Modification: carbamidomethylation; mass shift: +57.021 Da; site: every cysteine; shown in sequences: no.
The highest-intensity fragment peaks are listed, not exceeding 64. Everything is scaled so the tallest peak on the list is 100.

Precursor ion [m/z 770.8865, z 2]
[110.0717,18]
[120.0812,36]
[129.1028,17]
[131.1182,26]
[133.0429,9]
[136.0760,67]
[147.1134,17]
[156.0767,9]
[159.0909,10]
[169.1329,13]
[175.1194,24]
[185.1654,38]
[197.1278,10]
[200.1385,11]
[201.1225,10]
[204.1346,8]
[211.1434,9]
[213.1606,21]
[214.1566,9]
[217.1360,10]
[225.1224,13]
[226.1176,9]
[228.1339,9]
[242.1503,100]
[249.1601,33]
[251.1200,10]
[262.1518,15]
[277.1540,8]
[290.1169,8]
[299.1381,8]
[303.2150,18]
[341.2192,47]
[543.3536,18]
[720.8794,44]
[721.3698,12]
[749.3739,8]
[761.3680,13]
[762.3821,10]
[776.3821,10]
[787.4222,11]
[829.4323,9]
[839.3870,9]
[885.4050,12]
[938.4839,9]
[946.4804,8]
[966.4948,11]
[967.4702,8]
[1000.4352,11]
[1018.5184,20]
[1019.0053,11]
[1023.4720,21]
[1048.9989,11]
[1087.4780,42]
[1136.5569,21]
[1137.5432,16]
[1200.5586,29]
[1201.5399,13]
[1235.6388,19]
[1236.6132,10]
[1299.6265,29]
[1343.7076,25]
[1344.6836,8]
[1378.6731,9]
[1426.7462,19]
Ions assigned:
m/z 120.0812: imm(F)
m/z 175.1194: y1
m/z 214.1566: a2
m/z 225.1224: b2-NH3
m/z 242.1503: b2
m/z 262.1518: y2
m/z 341.2192: b3
m/z 762.3821: p-NH3++
m/z 1000.4352: y8
m/z 1023.4720: y9-CH4SO
m/z 1087.4780: y9
m/z 1136.5569: y10-CH4SO
m/z 1200.5586: y10
m/z 1299.6265: y11
Best candidate: LQVISDFDM[Oxidation]TLSR 0.99
Mods: oxidation on M9 | Molecular formula: C66H109N17O23S | Theoretical neutral mass: 1539.7603 Da | Precursor mass error: -1.2 ppm | Share of listed intensity explained: 35% | Bond coverage: 6 of 12 | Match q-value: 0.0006 | Residues whose order the peaks leave open: L1-Q2, D6-L11

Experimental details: Sample details: organism: Gallus gallus; fraction: high-pH fraction 7. The digest was prepared with trypsin. Run on Q Exactive, fragmented with HCD.